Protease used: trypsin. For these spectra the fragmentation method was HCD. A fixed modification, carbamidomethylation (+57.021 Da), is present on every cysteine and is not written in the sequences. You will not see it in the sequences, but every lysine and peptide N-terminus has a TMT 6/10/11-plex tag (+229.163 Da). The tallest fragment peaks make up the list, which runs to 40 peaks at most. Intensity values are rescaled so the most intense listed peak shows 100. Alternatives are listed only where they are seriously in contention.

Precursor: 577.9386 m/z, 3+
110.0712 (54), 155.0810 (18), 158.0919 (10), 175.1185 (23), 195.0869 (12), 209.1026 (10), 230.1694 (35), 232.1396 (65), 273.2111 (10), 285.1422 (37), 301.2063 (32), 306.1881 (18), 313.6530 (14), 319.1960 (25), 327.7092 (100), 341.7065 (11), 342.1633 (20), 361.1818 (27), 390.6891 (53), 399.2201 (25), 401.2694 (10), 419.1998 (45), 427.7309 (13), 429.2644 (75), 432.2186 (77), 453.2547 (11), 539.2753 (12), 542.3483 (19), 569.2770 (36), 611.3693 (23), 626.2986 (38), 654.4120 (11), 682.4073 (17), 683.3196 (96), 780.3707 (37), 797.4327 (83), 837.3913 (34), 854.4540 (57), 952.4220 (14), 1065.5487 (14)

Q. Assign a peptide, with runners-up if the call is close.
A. AQLS(+79.97)ADGPGGHAEGR
Match confidence: 0.99

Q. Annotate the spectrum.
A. 683.3196 y7+; 797.4327 b6-H3PO4+; 432.2186 y4+; 429.2644 b2+; 232.1396 y2+; 854.4540 b7-H3PO4+; 110.0712 imm H; 390.6891 y8++; 419.1998 y9++; 626.2986 y6+; 285.1422 y5++; 569.2770 y5+; 230.1694 cleaved tag; 837.3913 y9+; 301.2063 b1+; 361.1818 y3+; 611.3693 b4-H3PO4+; 175.1185 y1+; 342.1633 y7++; 542.3483 b3+; 155.0810 int GP; 682.4073 b5-H3PO4+; 313.6530 y6++; 952.4220 b7+; 1065.5487 b10-H3PO4+; 195.0869 int GH; 209.1026 int HA; 401.2694 a2+; 273.2111 a1+; 158.0919 y1-NH3+

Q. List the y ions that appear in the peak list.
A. y1, y2, y3, y4, y5, y6, y7, y8 and y9.

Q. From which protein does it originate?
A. 1,3-beta-glucan synthase (CHLRE_03g198200v5, A0A2K3DYT3), residues 255 to 269.